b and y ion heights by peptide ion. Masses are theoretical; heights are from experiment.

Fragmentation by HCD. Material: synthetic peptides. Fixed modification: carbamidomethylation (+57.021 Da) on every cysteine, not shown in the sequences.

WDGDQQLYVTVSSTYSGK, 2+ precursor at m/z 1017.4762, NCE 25
> 147.113   8 (y1+)
> 291.166   10 (y3+)
> 602.221   10 (b5+)
> 642.309   15 (y6+)
> 729.341   62 (y7+)
> 730.279   9 (b6+)
> 828.410   27 (y8+)
> 843.363   15 (b7+)
> 929.457   100 (y9+)
> 1006.427   10 (b8+)
> 1028.526   73 (y10+)
> 1105.495   13 (b9+)
> 1191.589   100 (y11+)
> 1304.673   47 (y12+)
> 1432.732   15 (y13+)

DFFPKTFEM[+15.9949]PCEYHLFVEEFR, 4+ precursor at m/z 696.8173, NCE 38
> 175.119   32 (y1+)
> 226.119   10 (y3++)
> 263.103   67 (b2+)
> 322.187   57 (y2+)
> 410.171   4 (b3+)
> 451.230   21 (y3+)
> 538.780   13 (y8++)
> 580.273   25 (y4+)
> 620.311   7 (y9++)
> 679.341   40 (y5+)
> 736.366   6 (b6+)
> 764.848   17 (y11++)
> 813.375   38 (y12++)
> 826.409   100 (y6+)
> 939.493   71 (y7+)
> 1012.477   7 (b8+)
> 1076.552   38 (y8+)
> 1239.616   16 (y9+)
> 1528.689   5 (y11+)
> 1625.742   16 (y12+)

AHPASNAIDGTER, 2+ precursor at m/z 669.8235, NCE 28
> 175.119   2 (y1+)
> 209.103   79 (b2+)
> 304.162   1 (y2+)
> 306.156   1 (b3+)
> 377.193   2 (b4+)
> 462.231   9 (y4+)
> 464.225   1 (b5+)
> 565.775   38 (y11++)
> 577.258   3 (y5+)
> 578.268   1 (b6+)
> 634.305   4 (y12++)
> 649.305   1 (b7+)
> 690.342   3 (y6+)
> 761.379   2 (y7+)
> 762.389   1 (b8+)
> 875.422   3 (y8+)
> 877.416   2 (b9+)
> 962.454   8 (y9+)
> 1033.491   5 (y10+)
> 1130.544   100 (y11+)
> 1164.528   1 (b12+)

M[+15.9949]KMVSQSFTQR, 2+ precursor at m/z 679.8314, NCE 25
> 175.119   8 (y1+)
> 276.138   60 (b2+)
> 303.178   4 (y2+)
> 404.225   10 (y3+)
> 407.178   57 (b3+)
> 506.247   37 (b4+)
> 551.294   8 (y4+)
> 593.279   7 (b5+)
> 606.314   12 (y10++)
> 638.326   20 (y5+)
> 721.337   7 (b6+)
> 766.384   20 (y6+)
> 808.369   4 (b7+)
> 853.416   100 (y7+)
> 952.485   83 (y8+)
> 955.438   5 (b8+)
> 1056.485   2 (b9+)
> 1083.525   99 (y9+)
> 1184.544   3 (b10+)
> 1211.620   4 (y10+)

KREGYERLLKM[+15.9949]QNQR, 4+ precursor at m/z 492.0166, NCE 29
> 175.119   19 (y1+)
> 273.143   5 (y4++)
> 285.203   3 (b2+)
> 303.178   16 (y2+)
> 346.661   26 (y5++)
> 382.552   3 (b9+++)
> 401.564   13 (y9+++)
> 410.708   3 (y6++)
> 414.246   6 (b3+)
> 417.220   42 (y3+)
> 425.251   14 (b10+++)
> 460.241   18 (b7++)
> 467.250   11 (y7++)
> 471.267   6 (b4+)
> 474.262   29 (b11+++)
> 516.783   6 (b8++)
> 516.949   4 (b12+++)
> 517.940   11 (y12+++)
> 523.792   5 (y8++)
> 545.279   44 (y4+)
> 554.963   8 (b13+++)
> 560.954   11 (y13+++)
> 573.325   22 (b9++)
> 637.372   100 (b10++)
> 692.314   7 (y5+)
> 763.373   7 (b6+)

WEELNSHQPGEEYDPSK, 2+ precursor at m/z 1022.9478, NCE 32
> 147.113   7 (y1+)
> 234.145   10 (y2+)
> 316.129   10 (b2+)
> 331.198   100 (y3+)
> 445.172   12 (b3+)
> 446.225   9 (y4+)
> 558.256   2 (b4+)
> 609.288   7 (y5+)
> 738.330   7 (y6+)
> 800.866   7 (y14++)
> 865.387   10 (y15++)
> 896.390   14 (b7+)
> 924.395   4 (y8+)
> 929.908   2 (y16++)
> 1021.447   60 (y9+)
> 1024.448   38 (b8+)
> 1149.506   5 (y10+)
> 1286.565   4 (y11+)
> 1373.597   5 (y12+)
> 1436.608   2 (b12+)
> 1487.640   2 (y13+)
> 1714.698   9 (b14+)

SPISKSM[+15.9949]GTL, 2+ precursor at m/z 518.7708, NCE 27
> 132.102   14 (y1+)
> 185.092   45 (b2+)
> 233.150   7 (y2+)
> 290.171   2 (y3+)
> 298.176   26 (b3+)
> 374.189   2 (b7++)
> 385.208   10 (b4+)
> 402.700   2 (b8++)
> 426.728   13 (y8++)
> 437.206   2 (y4+)
> 453.223   28 (b9++)
> 475.255   89 (y9++)
> 513.303   4 (b5+)
> 524.238   7 (y5+)
> 600.335   2 (b6+)
> 652.333   17 (y6+)
> 739.365   100 (y7+)
> 747.371   7 (b7+)
> 804.392   7 (b8+)
> 852.450   61 (y8+)
> 905.440   16 (b9+)
> 949.502   3 (y9+)

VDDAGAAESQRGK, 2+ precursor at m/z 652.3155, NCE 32
> 215.103   22 (b2+)
> 330.130   35 (b3+)
> 452.236   15 (y9++)
> 458.188   13 (b5+)
> 487.754   34 (y10++)
> 545.268   53 (y11++)
> 575.326   38 (y5+)
> 602.781   35 (y12++)
> 704.369   33 (y6+)
> 775.406   79 (y7+)
> 846.443   31 (y8+)
> 903.464   100 (y9+)
> 974.501   25 (y10+)
> 1089.528   25 (y11+)
> 1204.555   15 (y12+)

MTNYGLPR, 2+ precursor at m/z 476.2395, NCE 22
> 233.095   54 (b2+)
> 272.172   27 (y2+)
> 347.138   18 (b3+)
> 360.195   6 (y6++)
> 385.256   14 (y3+)
> 410.719   9 (y7++)
> 442.277   69 (y4+)
> 510.202   7 (b4+)
> 605.341   36 (y5+)
> 719.383   100 (y6+)
> 820.431   40 (y7+)

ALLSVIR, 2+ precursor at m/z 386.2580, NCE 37
> 175.119   62 (y1+)
> 185.128   35 (b2+)
> 288.203   12 (y2+)
> 298.213   1 (b3+)
> 387.271   17 (y3+)
> 474.303   100 (y4+)
> 587.388   92 (y5+)
> 700.472   3 (y6+)

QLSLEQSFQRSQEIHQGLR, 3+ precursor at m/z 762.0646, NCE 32
> 175.119   20 (y1+)
> 242.150   15 (b2+)
> 329.182   6 (b3+)
> 473.283   5 (y4+)
> 610.342   12 (y5+)
> 612.334   11 (y10++)
> 676.363   9 (y11++)
> 723.426   5 (y6+)
> 749.897   14 (y12++)
> 793.413   42 (y13++)
> 852.469   7 (y7+)
> 857.443   56 (y14++)
> 906.455   14 (b15++)
> 921.964   60 (y15++)
> 978.506   29 (y16++)
> 1022.022   100 (y17++)
> 1078.564   14 (y18++)

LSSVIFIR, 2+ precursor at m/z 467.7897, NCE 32
> 175.119   15 (y1+)
> 201.123   17 (b2+)
> 274.681   3 (y4++)
> 288.155   4 (b3+)
> 288.203   5 (y2+)
> 387.224   2 (b4+)
> 435.271   31 (y3+)
> 548.355   100 (y4+)
> 647.424   17 (y5+)
> 734.456   61 (y6+)
> 821.488   49 (y7+)

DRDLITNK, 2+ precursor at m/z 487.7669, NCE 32
> 147.113   100 (y1+)
> 261.156   18 (y2+)
> 387.162   16 (b3+)
> 430.253   38 (y7++)
> 500.246   32 (b4+)
> 613.330   56 (b5+)
> 703.398   10 (y6+)
> 714.378   40 (b6+)
> 828.421   36 (b7+)

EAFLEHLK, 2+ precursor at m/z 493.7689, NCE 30
> 147.113   24 (y1+)
> 201.087   28 (b2+)
> 260.197   24 (y2+)
> 320.195   16 (y5++)
> 348.155   9 (b3+)
> 393.729   54 (y6++)
> 397.256   42 (y3+)
> 429.248   12 (y7++)
> 461.239   1 (b4+)
> 526.298   93 (y4+)
> 639.382   100 (y5+)
> 727.341   3 (b6+)
> 786.451   83 (y6+)
> 840.425   4 (b7+)
> 857.488   11 (y7+)